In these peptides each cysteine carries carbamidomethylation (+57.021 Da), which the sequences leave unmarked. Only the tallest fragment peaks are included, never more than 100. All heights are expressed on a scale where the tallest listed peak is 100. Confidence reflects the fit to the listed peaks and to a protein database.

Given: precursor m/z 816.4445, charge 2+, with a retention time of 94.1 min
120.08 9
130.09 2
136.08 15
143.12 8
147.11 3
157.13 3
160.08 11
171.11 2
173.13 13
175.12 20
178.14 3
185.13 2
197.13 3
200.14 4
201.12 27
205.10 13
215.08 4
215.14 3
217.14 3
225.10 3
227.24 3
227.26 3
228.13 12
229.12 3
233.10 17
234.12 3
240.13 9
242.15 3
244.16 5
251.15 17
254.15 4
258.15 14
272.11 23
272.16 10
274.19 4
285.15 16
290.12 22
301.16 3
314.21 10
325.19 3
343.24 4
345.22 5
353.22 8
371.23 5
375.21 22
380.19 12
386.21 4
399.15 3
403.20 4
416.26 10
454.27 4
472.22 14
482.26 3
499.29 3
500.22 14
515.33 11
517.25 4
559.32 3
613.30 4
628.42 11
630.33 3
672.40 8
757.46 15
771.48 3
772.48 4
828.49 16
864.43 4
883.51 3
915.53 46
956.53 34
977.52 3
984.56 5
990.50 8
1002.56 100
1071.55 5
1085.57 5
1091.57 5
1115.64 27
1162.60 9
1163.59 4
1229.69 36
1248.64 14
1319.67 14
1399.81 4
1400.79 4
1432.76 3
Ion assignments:
175.12  y1 +R
274.19  y2 +V
345.22  y3 +A
416.26  y4 +A
515.33  y5 +V
628.42  y6 +I
757.46  y7 +E
828.49  y8 +A
915.53  y9 +S
1002.56  y10 +S
1115.64  y11 +L
1229.69  y12 +N
233.10  b2 +MT
290.12  b3 +G
403.20  b4 +L
517.25  b5 +N
630.33  b6 +L
215.08  b2-H2O
272.11  b3-H2O
500.22  b5-NH3
613.30  b6-NH3
205.10  a2
375.21  a4
143.12  internal GL-CO
171.11  internal GL
173.13  internal LS-CO
200.14  internal LN-CO
201.12  internal LS
228.13  internal LN
242.15  internal VAA
254.15  internal TGL-H2O
272.16  internal TGL
285.15  internal GLN
386.21  internal TGLN
Call: MTGLNLSSAEIVAAVR
Probability correct: 99%
Next best: none
Modifications: none; Chemical formula: C69H122N20O23S; Theoretical neutral mass: 1630.8712 Da; Error: +2.0 ppm; Bonds covered: 14 of 15; Protein match: Efflux pump membrane transporter (Pden_2942, A1B682); Location: 193-208; Measured neutral mass: 1630.874 Da; Order taken from the database: M1-T2

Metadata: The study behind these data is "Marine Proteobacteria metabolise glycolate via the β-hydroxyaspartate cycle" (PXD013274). The sample comes from Paracoccus denitrificans PD1222. Experimental condition: strain: PD1222; material: cells; time: mid-exponential phase; extract: SDS lysate, tryptic peptides (SP3). Digestion of the proteins employed trypsin. Mass spectrometer used: Q Exactive.